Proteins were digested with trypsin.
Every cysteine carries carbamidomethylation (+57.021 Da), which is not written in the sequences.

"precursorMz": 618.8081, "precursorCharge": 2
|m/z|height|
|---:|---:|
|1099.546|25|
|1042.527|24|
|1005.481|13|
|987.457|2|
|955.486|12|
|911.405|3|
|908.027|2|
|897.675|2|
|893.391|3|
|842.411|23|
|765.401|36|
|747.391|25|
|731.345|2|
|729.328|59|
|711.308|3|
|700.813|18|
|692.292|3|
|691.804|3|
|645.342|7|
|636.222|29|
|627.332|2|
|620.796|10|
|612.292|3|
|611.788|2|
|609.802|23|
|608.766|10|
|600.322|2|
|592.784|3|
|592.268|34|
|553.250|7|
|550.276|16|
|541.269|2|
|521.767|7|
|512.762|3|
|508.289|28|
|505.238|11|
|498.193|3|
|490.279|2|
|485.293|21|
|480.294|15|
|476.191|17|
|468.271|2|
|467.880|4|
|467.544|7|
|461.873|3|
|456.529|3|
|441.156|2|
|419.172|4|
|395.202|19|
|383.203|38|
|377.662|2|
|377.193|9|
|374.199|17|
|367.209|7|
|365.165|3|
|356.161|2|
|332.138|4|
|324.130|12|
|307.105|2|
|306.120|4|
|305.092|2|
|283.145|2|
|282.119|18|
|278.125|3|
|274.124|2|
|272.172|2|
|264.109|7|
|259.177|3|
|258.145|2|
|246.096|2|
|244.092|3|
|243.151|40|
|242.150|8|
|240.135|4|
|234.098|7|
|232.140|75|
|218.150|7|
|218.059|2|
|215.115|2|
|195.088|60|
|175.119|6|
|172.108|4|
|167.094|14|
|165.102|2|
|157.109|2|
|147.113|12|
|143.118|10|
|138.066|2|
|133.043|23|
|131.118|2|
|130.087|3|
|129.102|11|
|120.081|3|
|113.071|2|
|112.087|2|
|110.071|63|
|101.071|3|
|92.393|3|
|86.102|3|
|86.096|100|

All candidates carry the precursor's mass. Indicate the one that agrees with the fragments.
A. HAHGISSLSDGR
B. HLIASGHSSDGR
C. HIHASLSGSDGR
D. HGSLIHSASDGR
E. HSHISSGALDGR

HGSLIHSASDGR, listed as D.

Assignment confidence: almost certain
Assignments:
| m/z | ion |
|---|---|
| 86.096 | imm. L/I |
| 110.071 | imm. H |
| 112.087 | imm. R-NH3 |
| 157.109 | y1-H2O |
| 167.094 | a2 |
| 175.119 | y1 |
| 195.088 | b2 |
| 215.115 | y2-NH3 |
| 232.140 | y2 |
| 240.135 | internal GSL-H2O |
| 258.145 | internal GSL |
| 264.109 | b3-H2O |
| 282.119 | b3 |
| 356.161 | y7-H2O++ |
| 365.165 | y7++ |
| 367.209 | a4 |
| 377.193 | b4-H2O |
| 395.202 | b4 |
| 480.294 | a5 |
| 490.279 | b5-H2O |
| 505.238 | y5 |
| 508.289 | b5 |
| 512.762 | y10-H2O++ |
| 521.767 | y10++ |
| 541.269 | y11-H2O++ |
| 550.276 | y11++ |
| 592.268 | y6 |
| 609.802 | p-H2O++ |
| 627.332 | b6-H2O |
| 645.342 | b6 |
| 729.328 | y7 |
| 842.411 | y8 |
| 955.486 | y9 |
| 987.457 | b10-H2O |
| 1005.481 | b10 |
| 1042.527 | y10 |
| 1099.546 | y11 |